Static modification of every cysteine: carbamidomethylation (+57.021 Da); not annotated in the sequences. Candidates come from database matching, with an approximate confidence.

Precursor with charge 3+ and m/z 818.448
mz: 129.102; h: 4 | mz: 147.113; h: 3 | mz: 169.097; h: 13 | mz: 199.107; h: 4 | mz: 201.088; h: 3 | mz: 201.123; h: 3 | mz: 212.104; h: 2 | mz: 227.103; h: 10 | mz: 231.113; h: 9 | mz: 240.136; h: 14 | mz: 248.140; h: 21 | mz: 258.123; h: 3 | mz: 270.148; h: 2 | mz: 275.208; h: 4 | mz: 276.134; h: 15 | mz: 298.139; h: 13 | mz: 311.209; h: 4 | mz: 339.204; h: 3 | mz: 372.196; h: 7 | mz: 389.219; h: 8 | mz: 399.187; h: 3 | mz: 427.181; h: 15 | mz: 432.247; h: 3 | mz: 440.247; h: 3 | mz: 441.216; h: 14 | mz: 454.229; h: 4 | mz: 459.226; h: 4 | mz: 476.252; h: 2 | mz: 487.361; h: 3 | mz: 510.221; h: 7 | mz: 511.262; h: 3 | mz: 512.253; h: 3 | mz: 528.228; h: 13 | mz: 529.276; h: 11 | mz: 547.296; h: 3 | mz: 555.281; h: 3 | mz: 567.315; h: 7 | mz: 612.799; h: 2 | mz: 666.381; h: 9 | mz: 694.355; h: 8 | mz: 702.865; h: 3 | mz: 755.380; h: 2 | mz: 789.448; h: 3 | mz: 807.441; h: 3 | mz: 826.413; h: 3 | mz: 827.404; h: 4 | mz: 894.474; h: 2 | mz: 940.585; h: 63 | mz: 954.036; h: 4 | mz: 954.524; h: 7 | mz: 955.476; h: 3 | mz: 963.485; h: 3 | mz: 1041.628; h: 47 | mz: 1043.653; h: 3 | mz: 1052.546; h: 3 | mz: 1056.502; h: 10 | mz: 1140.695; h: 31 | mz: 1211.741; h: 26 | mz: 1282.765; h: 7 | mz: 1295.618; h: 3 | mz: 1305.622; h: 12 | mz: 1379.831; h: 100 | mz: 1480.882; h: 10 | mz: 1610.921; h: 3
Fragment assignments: y1 (147.11), y2 (275.21), y4 (487.36), y8 (940.59), y9 (1041.63), y10 (1140.70), y11 (1211.74), y12 (1282.77), y13 (1379.83), y14 (1480.88), y18^2 (954.04), b2 (276.13), b3 (389.22), b4 (476.25), b5 (547.30), y1-H2O (129.10), b2-H2O (258.12), b3-NH3 (372.20), b4-NH3 (459.23), b5-H2O (529.28), b7-H2O (755.38), b8-H2O (826.41), b8-NH3 (827.40), b10-H2O (1056.50), b13-H2O (1295.62), a2 (248.14), int(AP) (169.10), int(TP) (199.11), int(EA) (201.09), int(IS) (201.12), int(PN) (212.10), int(PE) (227.10), int(PAA) (240.14), int(APE) (298.14), int(PAAV) (339.20), int(AETP) (399.19), int(PEAE) (427.18), int(PNIE) (454.23), int(PEAET) (528.23), int(PNIEL) (567.32), int(PNIELV) (666.38)
First choice: QFISAPEAETPAAVTPNIELVKK (secure, 99%)
PTMs: none; Formula: C111H181N27O35; Monoisotopic mass: 2452.3213 Da; Species: Trichoplusia ni; Precursor neutral mass: 2452.322 Da

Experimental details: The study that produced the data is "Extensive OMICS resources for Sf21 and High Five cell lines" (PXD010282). Organisms in this study: Spodoptera frugiperda and Trichoplusia ni. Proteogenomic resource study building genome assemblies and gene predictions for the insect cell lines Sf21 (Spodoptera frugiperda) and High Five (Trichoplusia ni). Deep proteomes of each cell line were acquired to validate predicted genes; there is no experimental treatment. Sample details: strain: High Five; material: cells; extract: tryptic peptides, high pH reversed-phase prefractionated; method: MaxQuant Andromeda peak list, HCD FTMS. Protein cleavage by trypsin. The peak lists were processed by MaxQuant, which moves fragments of known charge to their 1+ m/z.